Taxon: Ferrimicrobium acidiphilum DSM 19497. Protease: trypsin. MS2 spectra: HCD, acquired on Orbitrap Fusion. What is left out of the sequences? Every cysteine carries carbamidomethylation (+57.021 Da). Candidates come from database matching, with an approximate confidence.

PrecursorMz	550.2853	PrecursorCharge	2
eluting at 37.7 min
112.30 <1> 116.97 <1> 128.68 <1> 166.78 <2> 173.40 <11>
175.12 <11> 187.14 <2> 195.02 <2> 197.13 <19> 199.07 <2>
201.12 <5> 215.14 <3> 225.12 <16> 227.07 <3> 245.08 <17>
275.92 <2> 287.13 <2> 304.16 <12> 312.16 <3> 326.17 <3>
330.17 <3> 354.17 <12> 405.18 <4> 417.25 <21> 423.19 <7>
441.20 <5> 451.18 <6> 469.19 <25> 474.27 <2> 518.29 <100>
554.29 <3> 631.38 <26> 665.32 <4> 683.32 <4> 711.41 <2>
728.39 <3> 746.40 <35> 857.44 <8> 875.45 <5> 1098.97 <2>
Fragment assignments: 175.12 -> y1 | 187.14 -> int. IT-CO | 197.13 -> a2 | 215.14 -> int. IT | 225.12 -> b2 | 227.07 -> int. ED-H2O | 245.08 -> int. ED | 287.13 -> y2-NH3 | 304.16 -> y2 | 312.16 -> int. DIT-H2O | 326.17 -> a3 | 330.17 -> int. DIT | 354.17 -> b3 | 417.25 -> y3 | 441.20 -> a4 | 451.18 -> b4-H2O | 469.19 -> b4 | 518.29 -> y4 | 631.38 -> y5 | 665.32 -> b6-H2O | 683.32 -> b6 | 728.39 -> y6-H2O | 746.40 -> y6 | 857.44 -> y7-H2O | 875.45 -> y7
Putative IDs:
1. [Gln->pyro-Glu]-QLEDITLER, secure, 99%
Modified residues: cyclisation to pyroglutamate on the N-terminus
Molecular formula: C47H78N12O18
Monoisotopic mass: 1098.5557 Da
Mass error: +0.3 ppm
Share of listed intensity explained: 88%
From protein: Argininosuccinate synthase (argG, A0A0D8FSV4)
Species: Ferrimicrobium acidiphilum